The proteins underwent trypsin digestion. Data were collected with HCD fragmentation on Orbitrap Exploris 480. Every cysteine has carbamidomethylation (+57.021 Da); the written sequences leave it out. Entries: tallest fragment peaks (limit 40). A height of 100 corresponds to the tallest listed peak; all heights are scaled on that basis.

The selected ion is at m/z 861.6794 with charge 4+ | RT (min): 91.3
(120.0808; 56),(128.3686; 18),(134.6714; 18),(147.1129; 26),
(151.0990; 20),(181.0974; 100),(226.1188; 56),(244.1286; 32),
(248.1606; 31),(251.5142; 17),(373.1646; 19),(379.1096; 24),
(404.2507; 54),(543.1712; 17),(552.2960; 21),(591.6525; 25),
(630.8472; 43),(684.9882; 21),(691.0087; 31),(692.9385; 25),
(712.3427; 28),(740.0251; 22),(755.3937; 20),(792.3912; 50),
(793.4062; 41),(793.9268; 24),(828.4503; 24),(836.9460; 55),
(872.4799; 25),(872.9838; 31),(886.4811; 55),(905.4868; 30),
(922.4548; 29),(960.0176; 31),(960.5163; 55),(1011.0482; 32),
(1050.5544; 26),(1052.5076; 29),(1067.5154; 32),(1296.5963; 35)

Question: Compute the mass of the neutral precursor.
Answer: 3442.688 Da; that is (m/z − 1.00728) times 4.

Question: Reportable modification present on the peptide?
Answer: Yes. Mods: oxidation on M21.

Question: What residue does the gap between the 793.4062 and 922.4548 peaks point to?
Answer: The observed gap, 129.0486, agrees with the residue mass of glutamate (E), 129.0426.

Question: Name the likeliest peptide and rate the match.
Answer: WAREHLEKPIPIDSVFTQDEM[+15.9949]IDCIGVTK, probability 0.99

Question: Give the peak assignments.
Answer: 120.08 (Imm-F), 147.11 (y1), 248.16 (y2), 404.25 (y4), 630.85 (b10^2+), 792.39 (y7), 793.41 (b6), 836.95 (b14^2+), 886.48 (b15^2+), 905.49 (y8), 922.45 (b7), 960.02 (b16^2+), 960.52 (b16^2+ M+1), 1050.55 (b8), 1052.51 (y9), 1296.60 (y11)

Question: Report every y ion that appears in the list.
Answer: y1, y2, y4, y7, y8, y9 and y11.

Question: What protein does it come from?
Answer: 60S ribosomal protein L3 (LOC113506956, A0A7E5WYP5), residues 196 to 224.

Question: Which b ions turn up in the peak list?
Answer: b6, b7, b8, b10, b14, b15 and b16.

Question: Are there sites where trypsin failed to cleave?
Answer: 1 missed: after R3.